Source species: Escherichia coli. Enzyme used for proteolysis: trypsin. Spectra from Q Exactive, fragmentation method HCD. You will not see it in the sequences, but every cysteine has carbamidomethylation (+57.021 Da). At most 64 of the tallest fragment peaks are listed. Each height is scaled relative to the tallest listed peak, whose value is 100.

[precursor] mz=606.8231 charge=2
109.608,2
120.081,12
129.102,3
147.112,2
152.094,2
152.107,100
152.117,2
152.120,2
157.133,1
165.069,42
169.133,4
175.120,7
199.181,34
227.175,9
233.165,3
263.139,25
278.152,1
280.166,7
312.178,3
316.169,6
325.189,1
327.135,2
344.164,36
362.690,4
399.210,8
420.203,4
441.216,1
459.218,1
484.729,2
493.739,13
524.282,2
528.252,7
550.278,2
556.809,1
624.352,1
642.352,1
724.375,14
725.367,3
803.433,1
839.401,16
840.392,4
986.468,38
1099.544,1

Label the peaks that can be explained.
y1 (175.120), y2 (312.178), y3 (399.210), y4 (528.252), y5 (724.375), y5^2+ (362.690), y6 (839.401), y6^2+ (420.203), y7 (986.468), y7^2+ (493.739), y8 (1099.544), y8^2+ (550.278), b2 (227.175), y7-H2O^2+ (484.729), a2 (199.181), imm. F (120.081)

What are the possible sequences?
LIFDK[Crotonyl]ESHR
Estimated confidence: almost certain, 99%

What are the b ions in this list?
b2.

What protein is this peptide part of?
Dihydrolipoyl dehydrogenase (lpdA, P0A9P2), residues 399 to 407.